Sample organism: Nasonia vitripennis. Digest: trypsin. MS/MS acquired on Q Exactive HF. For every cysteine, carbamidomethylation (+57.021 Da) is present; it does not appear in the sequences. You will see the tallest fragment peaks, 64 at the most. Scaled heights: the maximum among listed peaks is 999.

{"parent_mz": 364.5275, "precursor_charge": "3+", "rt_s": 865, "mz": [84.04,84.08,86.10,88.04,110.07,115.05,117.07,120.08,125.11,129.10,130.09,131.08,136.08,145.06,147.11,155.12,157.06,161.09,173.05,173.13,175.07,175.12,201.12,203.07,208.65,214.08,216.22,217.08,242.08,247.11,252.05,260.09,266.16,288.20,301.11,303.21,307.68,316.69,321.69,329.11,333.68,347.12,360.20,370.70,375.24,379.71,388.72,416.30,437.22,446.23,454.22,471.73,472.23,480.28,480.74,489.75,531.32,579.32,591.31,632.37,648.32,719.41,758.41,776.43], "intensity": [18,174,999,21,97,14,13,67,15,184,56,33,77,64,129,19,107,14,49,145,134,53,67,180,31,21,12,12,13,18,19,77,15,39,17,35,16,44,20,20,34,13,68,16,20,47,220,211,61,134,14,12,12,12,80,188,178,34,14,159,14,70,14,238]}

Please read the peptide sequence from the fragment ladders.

The uncharged mass of the precursor at m/z 364.5275 (3+) is 1090.561 Da.

y series, C-terminal residue first, counted from water plus a proton (19.018):
y1 147.11: +128.09 = K
y2 303.21: +156.10 = R
y3 416.30: +113.09 = L/I
y4 531.32: +115.02 = D
y5 632.37: +101.05 = T
y6 719.41: +87.04 = S
y7 776.43: +57.02 = G
Subtract the last y ion from the whole peptide (MH+): 315.14 = a gap that fits E + W (order open)

From these steps alone: {315.14}GSTDLRK. Leu and Ile weigh the same, so both are written L.

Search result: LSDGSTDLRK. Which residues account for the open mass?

- LSD: calculated 315.143, observed 315.14
Its calculated mass is 1090.562 Da, and the precursor gives 1090.561.

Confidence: 99%
Fragment matches: 84.08 = imm(K-NH3), 86.10 = imm(L/I), 88.04 = imm(D), 117.07 = internal-GS-CO, 129.10 = y1-H2O, 130.09 = y1-NH3, 145.06 = internal-GS, 147.11 = y1, 173.05 = internal-DG, 173.13 = a2, 175.07 = internal-SD-CO, 201.12 = b2, 203.07 = internal-SD, 208.65 = y3++, 217.08 = internal-TD, 242.08 = internal-SDG-H2O, 260.09 = internal-SDG, 303.21 = y2, 307.68 = y5-H2O++, 316.69 = y5++, 347.12 = internal-SDGS, 360.20 = y6++, 379.71 = y7-H2O++, 388.72 = y7++, 416.30 = y3, 437.22 = y8-H2O++, 446.23 = y8++, 480.74 = y9-H2O++, 489.75 = y9++, 531.32 = y4, 632.37 = y5, 719.41 = y6, 758.41 = y7-H2O, 776.43 = y7